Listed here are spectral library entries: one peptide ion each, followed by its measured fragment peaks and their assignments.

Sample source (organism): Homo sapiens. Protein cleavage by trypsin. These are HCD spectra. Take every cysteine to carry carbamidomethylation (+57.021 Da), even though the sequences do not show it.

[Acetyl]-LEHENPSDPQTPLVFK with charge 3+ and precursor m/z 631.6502
101.071 15 immonium Q
102.055 14 immonium E
110.071 25 immonium H
115.087 21
120.081 62 immonium F
128.107 27 a1
129.102 40 y1-H2O
130.086 15 y1-NH3
147.113 47 y1
156.467 10
173.128 21
175.120 20
189.087 14
198.125 11 int PQ-CO
199.180 22
201.123 11
211.144 25 int PL
226.119 29 int PQ
227.175 15
230.113 10 int QT
242.152 16
267.109 17 int EH
282.109 21 int PSD-H2O
294.180 42 y2
300.121 24 int PSD
310.214 20 int PLV
312.194 11 int TPL
313.115 17
327.167 22 int PQT
331.125 14
333.150 34 b5++
381.675 14 b6++
416.189 20 b7-H2O++
422.206 24 b3
456.274 28 y8-H2O++
465.275 77 y8++
551.252 23 b4
603.384 68 y5
604.399 17
637.294 10 a5
647.287 15 b5-H2O
665.287 100 b5
666.301 28
704.433 34 y6
788.930 11
832.499 35 y7
833.513 23
911.557 18
914.463 10
918.545 14
919.548 15
929.540 69 y8
930.571 30
932.094 11
946.413 22
947.398 16
964.400 71 b8
965.423 23
1019.608 16
1020.616 31
1044.602 17
1083.696 13
1166.360 10
1683.106 17
Confidence in the match: 99%

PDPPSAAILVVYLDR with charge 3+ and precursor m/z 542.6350
102.055 6
110.071 7
111.299 5
118.704 6
120.080 19
122.861 6
129.102 16
136.075 21 immonium Y
136.086 7
143.117 7
147.114 10
171.149 7
173.129 6
175.118 23 y1
185.128 7 int AI
185.164 17 int LV-CO
187.145 6
201.123 6
207.113 12
213.087 12 b2
213.160 14 int LV
219.523 7
225.987 6
228.850 6
258.865 6
273.121 8 y2-NH3
285.389 7
312.227 7 int LVV
337.994 6
375.195 13
386.206 6 y3-NH3
403.228 27 y3
424.219 25 int PPSAA
427.629 7
461.065 6
475.150 6
509.313 9
537.307 25 int PPSAAI
553.301 6
565.264 20 b6
566.293 85 y4
618.298 10 b7-H2O
636.298 96 b7
650.397 10
665.363 98 y5
707.421 13 y13++
749.380 61 b8
759.461 13
764.432 100 y6
862.476 24 b9
877.514 48 y7
887.939 6
892.378 7
990.595 9 y8
1071.505 7
1231.581 7
1434.131 7
1475.324 7
Confidence in the match: 99%